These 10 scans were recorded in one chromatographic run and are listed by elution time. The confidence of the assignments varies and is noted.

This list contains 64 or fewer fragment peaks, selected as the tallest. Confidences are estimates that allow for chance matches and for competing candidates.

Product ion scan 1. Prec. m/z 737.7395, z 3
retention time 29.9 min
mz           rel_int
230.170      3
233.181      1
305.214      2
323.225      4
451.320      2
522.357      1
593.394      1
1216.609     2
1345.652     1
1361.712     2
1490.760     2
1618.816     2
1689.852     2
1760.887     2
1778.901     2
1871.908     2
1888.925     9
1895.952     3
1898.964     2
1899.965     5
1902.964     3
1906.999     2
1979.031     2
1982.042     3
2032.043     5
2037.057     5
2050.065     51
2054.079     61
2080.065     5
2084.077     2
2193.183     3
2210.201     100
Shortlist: {"(tmtpro)-K(tmtpro)EESAGEEQAAK(tmtpro) + a sodium ion in place of a proton (+21.982 Da) (site open)": "40%"}
Ions assigned:
1216.609 → y9
1618.816 → b9
451.320 → y1
305.214 → tag ion
1760.887 → b11
1689.852 → b10
1490.760 → b8
522.357 → y2
1345.652 → y10
593.394 → y3

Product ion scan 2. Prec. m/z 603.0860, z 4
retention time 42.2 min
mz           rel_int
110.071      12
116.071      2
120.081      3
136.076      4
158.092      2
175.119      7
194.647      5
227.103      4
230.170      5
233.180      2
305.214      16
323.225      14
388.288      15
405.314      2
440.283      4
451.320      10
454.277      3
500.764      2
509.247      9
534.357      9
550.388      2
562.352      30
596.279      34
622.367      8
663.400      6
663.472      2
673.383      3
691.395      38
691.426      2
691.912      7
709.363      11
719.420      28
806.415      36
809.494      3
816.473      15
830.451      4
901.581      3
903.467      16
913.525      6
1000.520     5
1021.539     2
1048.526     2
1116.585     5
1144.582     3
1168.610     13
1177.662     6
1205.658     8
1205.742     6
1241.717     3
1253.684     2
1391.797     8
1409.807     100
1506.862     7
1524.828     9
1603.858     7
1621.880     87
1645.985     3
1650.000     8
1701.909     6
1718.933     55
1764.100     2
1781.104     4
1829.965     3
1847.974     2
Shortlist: {"K(tmtpro)EEPPSLRPAPPPISGGGYR": "55%", "(tmtpro)-KEEPPSLRPAPPPISGGGYR": "45%"}
Ions assigned (first sequence):
1409.807 → b10
1621.880 → y16
1718.933 → y17
691.395 → b3
806.415 → y8
596.279 → y6
562.352 → b2
305.214 → tag ion
903.467 → y9
1168.610 → y12
709.363 → y7
509.247 → y5
1524.828 → y15
534.357 → a2
622.367 → internal-PSLRPA
1391.797 → b10-18
1506.862 → b11
175.119 → y1
1603.858 → y16-18
663.400 → a3
1701.909 → y17-17
1000.520 → y10
136.076 → immonium Y
227.103 → internal-EP
1241.717 → b8
673.383 → b3-18
454.277 → internal-PSLR
1829.965 → y18-18
405.314 → a1
158.092 → y1-17
1847.974 → y18
500.764 → y10^2

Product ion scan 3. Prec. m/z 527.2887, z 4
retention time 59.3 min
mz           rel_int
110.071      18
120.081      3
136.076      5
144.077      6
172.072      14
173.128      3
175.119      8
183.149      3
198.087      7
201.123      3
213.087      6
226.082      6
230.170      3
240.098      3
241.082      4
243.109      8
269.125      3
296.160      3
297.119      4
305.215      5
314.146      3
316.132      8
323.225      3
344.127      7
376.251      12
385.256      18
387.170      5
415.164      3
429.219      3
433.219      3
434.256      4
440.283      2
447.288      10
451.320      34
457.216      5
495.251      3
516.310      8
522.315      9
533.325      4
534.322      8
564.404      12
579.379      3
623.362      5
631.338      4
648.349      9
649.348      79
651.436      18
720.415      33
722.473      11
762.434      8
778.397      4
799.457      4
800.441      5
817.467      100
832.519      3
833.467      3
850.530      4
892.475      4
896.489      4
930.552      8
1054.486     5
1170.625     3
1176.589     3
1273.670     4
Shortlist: {"(tmtpro)-AASDIAMT(-h2o)ELPPTHPIR": "60%", "(tmtpro)-AASDIAMTE(-h2o)LPPTHPIR": "30%"}
Ions assigned (first sequence):
817.467 → y7
649.348 → b4
720.415 → y6
385.256 → y3
110.071 → immonium H
376.251 → b1
447.288 → b2
522.315 → y4
930.552 → y8
175.119 → y1
762.434 → b5
534.322 → b3
516.310 → b3-18
344.127 → internal-MT(-h2o)E
213.087 → internal-T(-h2o)E
800.441 → y7-17
305.215 → tag ion
623.362 → y5
631.338 → b4-18
799.457 → y7-18
778.397 → y14-17^2
1273.670 → y11
1176.589 → b9
415.164 → internal-AMT(-h2o)E
433.219 → internal-PPTH
833.467 → b6
296.160 → internal-PPT

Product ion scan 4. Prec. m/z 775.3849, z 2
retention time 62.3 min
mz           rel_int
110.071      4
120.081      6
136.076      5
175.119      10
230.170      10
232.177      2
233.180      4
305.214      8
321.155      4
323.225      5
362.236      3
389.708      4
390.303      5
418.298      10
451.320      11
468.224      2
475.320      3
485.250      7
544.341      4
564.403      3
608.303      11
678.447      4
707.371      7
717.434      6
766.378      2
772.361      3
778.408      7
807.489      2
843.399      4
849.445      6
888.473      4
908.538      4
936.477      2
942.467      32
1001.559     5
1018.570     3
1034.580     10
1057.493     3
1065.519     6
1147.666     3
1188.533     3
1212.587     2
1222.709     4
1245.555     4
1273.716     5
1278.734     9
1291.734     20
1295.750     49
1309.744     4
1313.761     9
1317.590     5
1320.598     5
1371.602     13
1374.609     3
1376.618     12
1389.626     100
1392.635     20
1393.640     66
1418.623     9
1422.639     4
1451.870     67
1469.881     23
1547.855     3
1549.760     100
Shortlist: {"(tmtpro)-GMDVAASEFYR": "99%"}
Formula: C62[13C]7H105N15[15N]2O21S | Calculated mass: 1548.7567 Da | Bond coverage: 10 of 10 | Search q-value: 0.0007
Ions assigned:
1549.760 → prec
942.467 → y8
608.303 → b3
175.119 → y1
305.214 → tag ion
485.250 → y3
707.371 → b4
778.408 → b5
120.081 → immonium F
1065.519 → b8
849.445 → b6
136.076 → immonium Y
843.399 → y7
321.155 → y2-17
1057.493 → y9
772.361 → y6
1188.533 → y10
362.236 → b1
468.224 → y3-17
936.477 → b7
1212.587 → b9
766.378 → prec-18^2

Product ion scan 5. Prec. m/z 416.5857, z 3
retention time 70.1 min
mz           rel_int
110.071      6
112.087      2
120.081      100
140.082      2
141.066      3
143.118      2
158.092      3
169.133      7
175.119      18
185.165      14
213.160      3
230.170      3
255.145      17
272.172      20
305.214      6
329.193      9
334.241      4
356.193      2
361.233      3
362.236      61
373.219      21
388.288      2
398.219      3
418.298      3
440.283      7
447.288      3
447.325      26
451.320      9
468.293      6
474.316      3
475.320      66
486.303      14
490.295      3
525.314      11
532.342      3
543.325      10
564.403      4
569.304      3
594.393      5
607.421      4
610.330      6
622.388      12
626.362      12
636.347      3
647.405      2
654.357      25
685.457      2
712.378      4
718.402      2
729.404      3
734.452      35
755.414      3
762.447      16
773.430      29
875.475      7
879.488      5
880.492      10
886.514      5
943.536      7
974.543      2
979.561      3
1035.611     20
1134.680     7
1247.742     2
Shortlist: {"(tmtpro)-GLFT(-h2o)GLTPR": "90%"}
Formula: C52[13C]7H95N13[15N]2O14 | Calculated mass: 1246.7358 Da | Bond coverage: 8 of 8 | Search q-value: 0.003
Ions assigned:
120.081 → immonium F
475.320 → b2
362.236 → b1
734.452 → a5
773.430 → y7
447.325 → a2
373.219 → y3
272.172 → y2
175.119 → y1
255.145 → y2-17
762.447 → b5
486.303 → y4
626.362 → y6
622.388 → b3
525.314 → y5-18
543.325 → y5
305.214 → tag ion
468.293 → y4-18
886.514 → y8
594.393 → a3
334.241 → a1
158.092 → y1-17
755.414 → y7-18
141.066 → internal-T(-h2o)G
112.087 → immonium R-17
356.193 → y3-17
1247.742 → prec

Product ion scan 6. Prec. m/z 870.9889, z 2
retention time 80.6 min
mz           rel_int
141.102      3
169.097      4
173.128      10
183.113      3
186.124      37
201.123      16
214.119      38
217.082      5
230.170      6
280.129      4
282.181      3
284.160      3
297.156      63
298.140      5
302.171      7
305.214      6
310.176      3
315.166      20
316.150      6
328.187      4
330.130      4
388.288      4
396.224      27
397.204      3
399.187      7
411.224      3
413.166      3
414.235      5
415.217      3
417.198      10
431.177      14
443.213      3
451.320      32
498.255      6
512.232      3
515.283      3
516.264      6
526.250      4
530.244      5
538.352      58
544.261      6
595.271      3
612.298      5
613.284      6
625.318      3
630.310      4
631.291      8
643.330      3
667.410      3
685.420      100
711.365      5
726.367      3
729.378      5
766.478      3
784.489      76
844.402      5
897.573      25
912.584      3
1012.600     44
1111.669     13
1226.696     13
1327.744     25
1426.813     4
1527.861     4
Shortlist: {"NVTVTDVDIVFSK(tmtpro)": "99%"}
Formula: C72[13C]7H130N16[15N]2O25 | Calculated mass: 1739.9630 Da | Bond coverage: 11 of 12 | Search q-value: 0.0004
Ions assigned:
685.420 → y3
784.489 → y4
297.156 → b3-18
538.352 → y2
1012.600 → y6
214.119 → b2
186.124 → a2
451.320 → y1
396.224 → b4-18
1327.744 → y9
897.573 → y5
315.166 → b3
201.123 → internal-VT
431.177 → internal-TDVD
1111.669 → y7
1226.696 → y8
417.198 → internal-TVTD
173.128 → internal-VT-28
302.171 → internal-TVT
498.255 → b5-17
316.150 → internal-VTD
613.284 → b6-17
305.214 → tag ion
298.140 → b3-17
414.235 → b4
711.365 → b7-18
844.402 → b8
612.298 → b6-18
217.082 → internal-TD
729.378 → b7
330.130 → internal-DVD
630.310 → b6
1426.813 → y10
328.187 → internal-VDI
1527.861 → y11
667.410 → y3-18
397.204 → b4-17
284.160 → internal-TVT-18
515.283 → b5
766.478 → y4-18
443.213 → internal-DVDI
415.217 → internal-VTDV
183.113 → internal-VT-18

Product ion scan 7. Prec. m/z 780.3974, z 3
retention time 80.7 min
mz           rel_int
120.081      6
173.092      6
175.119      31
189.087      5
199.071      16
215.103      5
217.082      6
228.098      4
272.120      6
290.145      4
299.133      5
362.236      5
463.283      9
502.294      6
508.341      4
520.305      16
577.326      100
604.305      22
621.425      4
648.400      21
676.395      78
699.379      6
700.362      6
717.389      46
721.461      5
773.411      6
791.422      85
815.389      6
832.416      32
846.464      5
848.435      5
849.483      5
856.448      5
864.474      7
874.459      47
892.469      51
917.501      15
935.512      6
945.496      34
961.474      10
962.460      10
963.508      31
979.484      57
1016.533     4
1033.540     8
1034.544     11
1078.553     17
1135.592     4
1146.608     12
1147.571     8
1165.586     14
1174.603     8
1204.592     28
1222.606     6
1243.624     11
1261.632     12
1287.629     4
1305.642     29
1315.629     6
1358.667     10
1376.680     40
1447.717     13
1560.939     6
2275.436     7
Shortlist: {"(tmtpro)-GTGGVDTAAT(-h2o)GSVFDISNLDR": "50%", "(tmtpro)-GTGGVDTAATGS(-h2o)VFDISNLDR": "35%"}
Ions assigned (first sequence):
577.326 → b4
791.422 → b6
676.395 → b5
979.484 → y8
892.469 → b7
874.459 → b7-18
717.389 → y6
1376.680 → y13
945.496 → b8-18
832.416 → y7
963.508 → b8
175.119 → y1
1305.642 → y12
1204.592 → y11-18
604.305 → y5
648.400 → a5
1078.553 → y9
199.071 → internal-DT-18
520.305 → b3
1165.586 → y10
1447.717 → y14
1146.608 → a11
1261.632 → b12
1243.624 → b12-18
1034.544 → b9
962.460 → y8-17
961.474 → y8-18
1358.667 → y13-18
463.283 → b2
1147.571 → y10-18
1174.603 → b11
864.474 → a7
120.081 → immonium F
773.411 → b6-18
699.379 → y6-18
173.092 → internal-TA
1222.606 → y11
217.082 → internal-DT
815.389 → y7-17
700.362 → y6-17
935.512 → a8
502.294 → b3-18
189.087 → internal-DT-28
299.133 → internal-AT(-h2o)GS
362.236 → b1
215.103 → internal-VD
228.098 → internal-T(-h2o)GS
1287.629 → y12-18
1016.533 → b9-18
290.145 → y2

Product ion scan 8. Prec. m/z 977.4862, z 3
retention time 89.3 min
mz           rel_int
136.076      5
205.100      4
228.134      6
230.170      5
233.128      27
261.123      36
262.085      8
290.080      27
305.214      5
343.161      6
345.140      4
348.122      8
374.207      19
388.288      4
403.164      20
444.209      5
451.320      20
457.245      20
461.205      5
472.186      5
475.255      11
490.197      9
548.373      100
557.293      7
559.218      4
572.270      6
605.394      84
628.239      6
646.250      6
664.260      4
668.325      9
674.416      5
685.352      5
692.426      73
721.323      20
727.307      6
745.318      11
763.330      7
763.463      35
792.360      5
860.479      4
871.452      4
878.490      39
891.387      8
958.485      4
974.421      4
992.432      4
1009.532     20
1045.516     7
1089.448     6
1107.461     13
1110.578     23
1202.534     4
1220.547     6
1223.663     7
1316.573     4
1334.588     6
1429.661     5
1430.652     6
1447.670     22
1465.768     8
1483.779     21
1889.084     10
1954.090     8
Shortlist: {"C(cam)ELSSSVQTDINLPYLTMDASGPK(tmtpro)": "99%"}
Formula: C119[13C]7H205N29[15N]2O44S2 | Calculated mass: 2929.4374 Da | Bond coverage: 20 of 23 | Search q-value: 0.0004
Ions assigned:
548.373 → y2
605.394 → y3
692.426 → y4
878.490 → y6
261.123 → internal-PY
763.463 → y5
233.128 → internal-PY-28
290.080 → b2
1110.578 → y8
1447.670 → b13
1483.779 → y11
403.164 → b3
721.323 → internal-PYLTMD
451.320 → y1
1009.532 → y7
374.207 → internal-LPY
1107.461 → b10
745.318 → b7-18
475.255 → internal-PYLT
490.197 → b4
262.085 → a2
1465.768 → y11-18
348.122 → internal-TMD
891.387 → b8
1223.663 → y9
763.330 → b7
228.134 → internal-VQ
1220.547 → b11
1334.588 → b12
1089.448 → b10-18
646.250 → b6-18
343.161 → internal-DIN
1430.652 → b13-17
685.352 → y10-17^2
1429.661 → b13-18
444.209 → internal-VQTD
136.076 → immonium Y
674.416 → y4-18
305.214 → tag ion
472.186 → b4-18
461.205 → internal-LTMD
992.432 → b9
974.421 → b9-18
1316.573 → b12-18
345.140 → internal-QTD
559.218 → b5-18
664.260 → b6
860.479 → y6-18
1202.534 → b11-18

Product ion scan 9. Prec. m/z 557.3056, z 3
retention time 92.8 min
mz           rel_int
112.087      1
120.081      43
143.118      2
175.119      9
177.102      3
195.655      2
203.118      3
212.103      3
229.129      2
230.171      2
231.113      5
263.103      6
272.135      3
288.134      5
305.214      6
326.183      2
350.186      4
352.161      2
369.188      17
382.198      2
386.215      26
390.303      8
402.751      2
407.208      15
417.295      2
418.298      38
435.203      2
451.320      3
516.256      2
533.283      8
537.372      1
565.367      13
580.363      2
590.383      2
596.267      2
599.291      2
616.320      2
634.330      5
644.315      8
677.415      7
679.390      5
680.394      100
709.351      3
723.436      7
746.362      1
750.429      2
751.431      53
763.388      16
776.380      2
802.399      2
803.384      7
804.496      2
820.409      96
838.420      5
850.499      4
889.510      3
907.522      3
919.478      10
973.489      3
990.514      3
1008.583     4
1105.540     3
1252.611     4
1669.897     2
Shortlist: {"(tmtpro)-IFDAVGFT(-h2o)FPNR": "85%"}
Formula: C74[13C]7H117N17[15N]2O19 | Calculated mass: 1668.8949 Da | Bond coverage: 10 of 11 | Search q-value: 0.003
Ions assigned:
680.394 → b3
820.409 → y7
751.431 → b4
120.081 → immonium F
418.298 → b1
386.215 → y3
369.188 → y3-17
763.388 → y6
565.367 → b2
919.478 → y8
175.119 → y1
390.303 → a1
533.283 → y4
803.384 → y7-17
723.436 → a4
263.103 → internal-FD
305.214 → tag ion
288.134 → internal-GFT(-h2o)
231.113 → internal-FT(-h2o)
850.499 → b5
1252.611 → y11
990.514 → y9
212.103 → internal-PN
889.510 → b6-18
203.118 → internal-FT(-h2o)-28
973.489 → y9-17
907.522 → b6
272.135 → y2-17
1105.540 → y10
435.203 → internal-GFT(-h2o)F
616.320 → y5
599.291 → y5-17
382.198 → y6^2
516.256 → y4-17
802.399 → y7-18
1669.897 → prec
537.372 → a2
112.087 → immonium R-17
746.362 → y6-17

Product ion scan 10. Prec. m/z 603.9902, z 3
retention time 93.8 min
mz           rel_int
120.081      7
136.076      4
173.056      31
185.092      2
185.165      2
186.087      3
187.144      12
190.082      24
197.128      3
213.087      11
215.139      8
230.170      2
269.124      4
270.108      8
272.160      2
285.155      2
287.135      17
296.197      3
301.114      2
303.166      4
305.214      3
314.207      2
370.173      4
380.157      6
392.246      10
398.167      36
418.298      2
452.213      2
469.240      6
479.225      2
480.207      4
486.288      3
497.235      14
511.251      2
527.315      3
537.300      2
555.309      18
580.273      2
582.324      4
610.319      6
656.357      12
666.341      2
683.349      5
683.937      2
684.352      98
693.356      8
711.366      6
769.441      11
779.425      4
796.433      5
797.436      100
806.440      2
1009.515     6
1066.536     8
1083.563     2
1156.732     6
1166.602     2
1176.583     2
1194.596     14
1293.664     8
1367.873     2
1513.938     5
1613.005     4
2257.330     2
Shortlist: {"(tmtpro)-SYELPDGQVITIGN": "99%"}
Formula: C74[13C]7H129N17[15N]2O27 | Calculated mass: 1808.9481 Da | Bond coverage: 10 of 13 | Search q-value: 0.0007
Ions assigned:
797.436 → b4
684.352 → b3
398.167 → internal-PDGQ
173.056 → y2-17
190.082 → y2
555.309 → b2
1194.596 → b8
497.235 → internal-PDGQV
187.144 → internal-IT-28
656.357 → a3
213.087 → internal-PD
769.441 → a4
392.246 → b1
1066.536 → b7
1293.664 → b9
215.139 → internal-IT
270.108 → internal-PDG
610.319 → internal-PDGQVI
1009.515 → b6
779.425 → b4-18
136.076 → immonium Y
303.166 → y3
186.087 → internal-GQ
527.315 → a2
305.214 → tag ion
197.128 → internal-IT-18
296.197 → internal-VIT-18
537.300 → b2-18
285.155 → y3-18
1176.583 → b8-18
1166.602 → a8
185.092 → internal-PD-28
314.207 → internal-VIT
272.160 → internal-TIG
301.114 → internal-DGQ
666.341 → b3-18

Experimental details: The sample was prepared from Rattus norvegicus. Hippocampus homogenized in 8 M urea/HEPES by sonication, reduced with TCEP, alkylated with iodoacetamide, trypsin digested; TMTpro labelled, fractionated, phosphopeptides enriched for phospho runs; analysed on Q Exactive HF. Experimental condition: material: hippocampus; time: young adult (8 weeks old at start); tmt mix: ethanol gavage and water gavage rats; fraction: 20. The digestion used trypsin. Measured on Q Exactive HF.